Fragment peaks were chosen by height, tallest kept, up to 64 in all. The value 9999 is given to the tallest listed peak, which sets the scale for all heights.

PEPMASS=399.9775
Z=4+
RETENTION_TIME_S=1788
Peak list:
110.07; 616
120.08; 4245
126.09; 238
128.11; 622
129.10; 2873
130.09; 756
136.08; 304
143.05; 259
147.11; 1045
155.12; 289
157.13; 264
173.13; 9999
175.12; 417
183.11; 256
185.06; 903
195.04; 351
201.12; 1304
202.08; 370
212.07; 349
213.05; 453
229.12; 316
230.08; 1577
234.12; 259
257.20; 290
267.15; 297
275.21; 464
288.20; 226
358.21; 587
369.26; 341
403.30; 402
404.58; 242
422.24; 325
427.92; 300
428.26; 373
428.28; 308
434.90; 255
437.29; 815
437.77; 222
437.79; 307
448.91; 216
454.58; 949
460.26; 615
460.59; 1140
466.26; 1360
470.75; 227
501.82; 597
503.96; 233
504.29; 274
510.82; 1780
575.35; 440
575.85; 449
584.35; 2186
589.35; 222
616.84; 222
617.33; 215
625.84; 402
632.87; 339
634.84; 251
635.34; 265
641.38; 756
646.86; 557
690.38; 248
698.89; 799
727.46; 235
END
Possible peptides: {"SLDNFFAKRDKKK": "very high, 99%"}
Theoretical neutral mass: 1595.8784 Da
Matched intensity: 72%
Observed mass: 1595.881 Da
Fragment matches: 147.11 = y1 +K, 275.21 = y2 +K, 403.30 = y3 +K, 437.29 = y7++, 510.82 = y8++ +F, 584.35 = y9++ +F, 641.38 = y10++ +N, 427.92 = y10+++, 698.89 = y11++ +D, 466.26 = y11+++, 503.96 = y12+++ +L, 201.12 = b2 +SL, 129.10 = y1-H2O, 130.09 = y1-NH3, 257.20 = y2-H2O, 428.28 = y7-H2O++, 501.82 = y8-H2O++, 575.35 = y9-H2O++, 632.87 = y10-NH3++, 690.38 = y11-NH3++, 183.11 = b2-H2O, 173.13 = a2, 202.08 = int DN-CO, 229.12 = int LD, 230.08 = int DN, 120.08 = immonium F, 428.26 = y10+++ iso1, 504.29 = y12+++ iso1, 575.85 = y9-H2O++ iso1

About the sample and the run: The sample derives from Homo sapiens. Sample conditions: strain: K562; material: cytoplasmic fraction; extract: total protein; method: nanoLC-MS/MS Q Exactive Plus, data-dependent; fraction: unfractionated. For digestion, trypsin was used. The fragments were produced by HCD.